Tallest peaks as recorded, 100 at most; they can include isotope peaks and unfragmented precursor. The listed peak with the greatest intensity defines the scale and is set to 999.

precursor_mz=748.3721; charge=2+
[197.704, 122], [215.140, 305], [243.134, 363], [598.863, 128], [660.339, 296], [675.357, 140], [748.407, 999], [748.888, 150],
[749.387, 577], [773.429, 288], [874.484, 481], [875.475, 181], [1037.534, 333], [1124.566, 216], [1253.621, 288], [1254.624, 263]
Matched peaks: 660.339: y6; 773.429: y7 +L; 874.484: y8 +T; 1037.534: y9 +Y; 1124.566: y10 +S; 1253.621: y11 +E; 243.134: b2 +IE; 215.140: a2; 1254.624: y11 isotope
First choice: IEESYTLNSNLGR
Estimated probability: 99%
PTMs: none; Formula: C63H102N18O24; Monoisotopic mass: 1494.7314 Da; Bonds covered: 6 of 12; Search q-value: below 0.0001; Source protein: Leukocyte elastase inhibitor A (Serpinb1a, Q9D154); Position in protein: 278-290; Protein's organism: Mus musculus; Stretches of unproven order: I1-E2, N8-R13

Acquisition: Sampled organism(s): Mus musculus. For digestion, trypsin was used. The instrument was Orbitrap Exploris 480, and the fragmentation method was HCD.